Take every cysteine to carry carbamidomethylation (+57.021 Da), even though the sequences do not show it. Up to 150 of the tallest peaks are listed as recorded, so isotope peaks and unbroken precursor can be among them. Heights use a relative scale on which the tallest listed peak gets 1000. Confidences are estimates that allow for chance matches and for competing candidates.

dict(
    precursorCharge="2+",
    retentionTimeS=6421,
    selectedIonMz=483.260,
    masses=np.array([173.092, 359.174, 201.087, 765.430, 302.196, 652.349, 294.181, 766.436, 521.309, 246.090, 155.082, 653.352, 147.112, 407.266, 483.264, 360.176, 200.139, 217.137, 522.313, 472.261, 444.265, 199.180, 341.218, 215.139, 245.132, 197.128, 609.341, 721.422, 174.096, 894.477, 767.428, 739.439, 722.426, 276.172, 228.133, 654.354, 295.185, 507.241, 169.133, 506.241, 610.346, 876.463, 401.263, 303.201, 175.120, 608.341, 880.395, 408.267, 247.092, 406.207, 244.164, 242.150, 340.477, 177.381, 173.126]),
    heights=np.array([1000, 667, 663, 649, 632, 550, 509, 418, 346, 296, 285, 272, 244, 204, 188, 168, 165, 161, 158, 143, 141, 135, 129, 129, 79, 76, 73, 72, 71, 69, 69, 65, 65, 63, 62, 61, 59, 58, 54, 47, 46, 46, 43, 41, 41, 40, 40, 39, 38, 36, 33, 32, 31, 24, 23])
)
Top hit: AEIMNIFK
Certainty: 99%
Mods: none
Formula: C44H72N10O12S
Backbone bonds with an ion: 7 of 7
Source protein: Transcriptional regulator (B9G79_06345, A0A1Z3N6W0)
Protein positions: 122-129
Residues whose order the peaks leave open: none
Fragment ions:
147.112	y1+
173.092	a2+
174.096	a2+ isotope
200.139	NI-CO internal
201.087	b2+
217.137	IM-CO internal
228.133	NI internal
245.132	IM internal
246.090	MN internal
247.092	MN internal isotope
276.172	y2-H2O+
294.181	y2+
295.185	y2+ isotope
359.174	IMN internal
360.176	IMN internal isotope
407.266	y3+
408.267	y3+ isotope
472.261	IMNI internal
506.241	MNIF internal
521.309	y4+
522.313	y4+ isotope
652.349	y5+
653.352	y5+ isotope
654.354	y5+ 2nd isotope
765.430	y6+
766.436	y6+ isotope
876.463	y7-H2O+
894.477	y7+

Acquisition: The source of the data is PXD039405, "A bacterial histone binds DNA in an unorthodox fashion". Recorded for this sample: organism: Bdellovibrio bacteriovorus; material: cells; extract: whole cell extract; method: Q Exactive, HCD, 120 min gradient. Protease for the digest: trypsin. Fragmentation type: HCD.